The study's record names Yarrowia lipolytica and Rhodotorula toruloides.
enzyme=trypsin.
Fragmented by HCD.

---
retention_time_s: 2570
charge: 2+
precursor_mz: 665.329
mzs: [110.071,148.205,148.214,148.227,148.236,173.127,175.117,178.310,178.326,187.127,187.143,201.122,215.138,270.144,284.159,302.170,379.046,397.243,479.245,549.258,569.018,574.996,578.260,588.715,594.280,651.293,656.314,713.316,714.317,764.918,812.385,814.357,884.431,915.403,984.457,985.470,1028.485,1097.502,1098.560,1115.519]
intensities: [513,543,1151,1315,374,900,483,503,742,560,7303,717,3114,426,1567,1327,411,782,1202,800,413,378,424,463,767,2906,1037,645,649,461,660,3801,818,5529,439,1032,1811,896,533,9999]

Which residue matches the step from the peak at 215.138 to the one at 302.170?
The interval measures 87.032 and matches serine (S), residue mass 87.032.

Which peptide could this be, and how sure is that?
  TLSLTYGDGSSTK - 0.99

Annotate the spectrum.
479.25 (y5), 651.29 (y7 +GD), 814.36 (y8 +Y), 915.40 (y9 +T), 1028.49 (y10 +L), 1115.52 (y11 +S), 215.14 (b2 +TL), 302.17 (b3 +S), 1097.50 (y11-H2O), 549.26 (y11-H2O++), 284.16 (b3-H2O), 397.24 (b4-H2O), 187.14 (a2), 173.13 (int. LS-CO), 201.12 (int. LS)

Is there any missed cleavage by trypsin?
There are none.

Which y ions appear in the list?
y5, y7, y8, y9, y10 and y11.

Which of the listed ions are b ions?
b2 and b3.